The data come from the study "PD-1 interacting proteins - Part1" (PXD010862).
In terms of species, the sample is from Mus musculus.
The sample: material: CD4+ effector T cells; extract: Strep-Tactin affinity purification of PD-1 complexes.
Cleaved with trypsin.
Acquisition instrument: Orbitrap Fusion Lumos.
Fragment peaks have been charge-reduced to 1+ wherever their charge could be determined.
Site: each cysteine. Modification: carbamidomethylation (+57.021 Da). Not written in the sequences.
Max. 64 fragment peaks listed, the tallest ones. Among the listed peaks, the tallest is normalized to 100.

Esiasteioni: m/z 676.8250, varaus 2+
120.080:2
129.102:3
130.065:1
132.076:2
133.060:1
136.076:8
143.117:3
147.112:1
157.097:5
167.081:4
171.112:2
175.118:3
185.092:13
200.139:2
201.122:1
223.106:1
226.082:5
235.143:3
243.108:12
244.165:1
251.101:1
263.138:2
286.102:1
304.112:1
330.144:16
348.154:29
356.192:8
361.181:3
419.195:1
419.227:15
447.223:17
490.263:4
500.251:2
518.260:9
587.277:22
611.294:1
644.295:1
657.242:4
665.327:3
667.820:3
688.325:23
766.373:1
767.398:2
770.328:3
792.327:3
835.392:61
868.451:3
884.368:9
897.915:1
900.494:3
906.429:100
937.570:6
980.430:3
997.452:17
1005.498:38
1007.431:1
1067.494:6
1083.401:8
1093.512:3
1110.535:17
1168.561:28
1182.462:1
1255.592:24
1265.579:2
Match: PSYVAFTPEGER
Est. probability: 99%
Could also be: none
Molecular formula: C61H89N15O20 | Theoretical neutral mass: 1351.6408 Da | Intensity explained: 76% | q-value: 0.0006 | Protein match: Endoplasmic reticulum chaperone BiP (Hspa5, P20029) | Protein positions: 64-75
Annotation: 120.080 [imm. F], 136.076 [imm. Y], 143.117 [VA-CO internal], 157.097 [a2], 167.081 [b2-H2O], 171.112 [VA internal], 175.118 [y1], 185.092 [b2], 223.106 [SY-CO internal], 235.143 [YV-CO internal], 251.101 [SY internal], 263.138 [YV internal], 330.144 [b3-H2O], 348.154 [b3], 361.181 [y3], 419.227 [a4], 447.223 [b4], 490.263 [a5], 500.251 [b5-H2O], 518.260 [b5], 587.277 [y5], 665.327 [b6], 667.820 [parent-H2O++], 688.325 [y6], 766.373 [b7], 835.392 [y7], 906.429 [y8], 1005.498 [y9], 1168.561 [y10], 1255.592 [y11]